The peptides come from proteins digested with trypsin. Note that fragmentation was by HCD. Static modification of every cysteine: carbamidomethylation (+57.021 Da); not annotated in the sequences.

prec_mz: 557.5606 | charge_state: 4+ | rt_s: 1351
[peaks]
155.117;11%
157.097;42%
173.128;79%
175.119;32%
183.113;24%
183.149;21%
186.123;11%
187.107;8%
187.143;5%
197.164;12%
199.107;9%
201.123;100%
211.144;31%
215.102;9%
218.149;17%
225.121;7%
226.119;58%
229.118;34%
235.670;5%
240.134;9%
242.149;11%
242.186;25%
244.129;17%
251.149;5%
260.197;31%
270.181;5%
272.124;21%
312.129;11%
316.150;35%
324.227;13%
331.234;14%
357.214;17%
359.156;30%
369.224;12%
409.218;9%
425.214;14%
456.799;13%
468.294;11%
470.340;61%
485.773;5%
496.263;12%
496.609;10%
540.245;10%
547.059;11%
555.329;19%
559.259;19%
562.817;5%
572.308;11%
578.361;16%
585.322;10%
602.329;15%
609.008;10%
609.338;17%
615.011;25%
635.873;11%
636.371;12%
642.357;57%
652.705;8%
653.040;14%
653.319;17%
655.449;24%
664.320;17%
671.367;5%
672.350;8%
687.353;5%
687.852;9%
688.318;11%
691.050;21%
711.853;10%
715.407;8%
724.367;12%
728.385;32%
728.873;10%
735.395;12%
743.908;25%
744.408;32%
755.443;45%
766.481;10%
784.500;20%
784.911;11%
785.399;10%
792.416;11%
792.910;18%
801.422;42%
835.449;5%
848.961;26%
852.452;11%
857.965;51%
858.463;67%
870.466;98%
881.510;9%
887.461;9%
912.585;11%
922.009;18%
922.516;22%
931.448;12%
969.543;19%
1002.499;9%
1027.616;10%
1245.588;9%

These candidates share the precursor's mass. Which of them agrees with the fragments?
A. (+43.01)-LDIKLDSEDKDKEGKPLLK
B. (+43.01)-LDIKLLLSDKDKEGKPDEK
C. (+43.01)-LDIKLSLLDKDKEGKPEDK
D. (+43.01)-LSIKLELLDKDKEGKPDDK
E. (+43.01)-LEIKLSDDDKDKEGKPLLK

(+43.01)-LDIKLDSEDKDKEGKPLLK, candidate A. Totals of matched b and y ions: 21 for A, 10 for B, 11 for C, 4 for D and 13 for E.

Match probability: 99%
Ions assigned: 858.463 [y15++ isotope], 470.340 [y4], 857.965 [y15++], 801.422 [y14++], 157.097 [b1], 316.150 [LDS internal], 744.408 [y13++ isotope], 260.197 [y2], 359.156 [DKD internal], 848.961 [y15-H2O++], 743.908 [y13++], 242.186 [y2-H2O], 615.011 [y16+++], 655.449 [y6], 922.516 [y16++ isotope], 691.050 [y18+++], 272.124 [b2], 784.500 [y7], 969.543 [y17-H2O++], 922.009 [y16++], 792.910 [y14-NH3++], 357.214 [a3], 244.129 [a2], 578.361 [y10++], 653.040 [y17+++ isotope], 456.799 [y8++], 324.227 [PLL internal], 735.395 [y13-NH3++], 636.371 [y11++ isotope], 572.308 [y15+++], 912.585 [y8], 635.873 [y11++], 792.416 [y14-H2O++], 1027.616 [y9], 766.481 [y7-H2O], 652.705 [y17+++], 235.670 [y4++], 187.143 [y3++]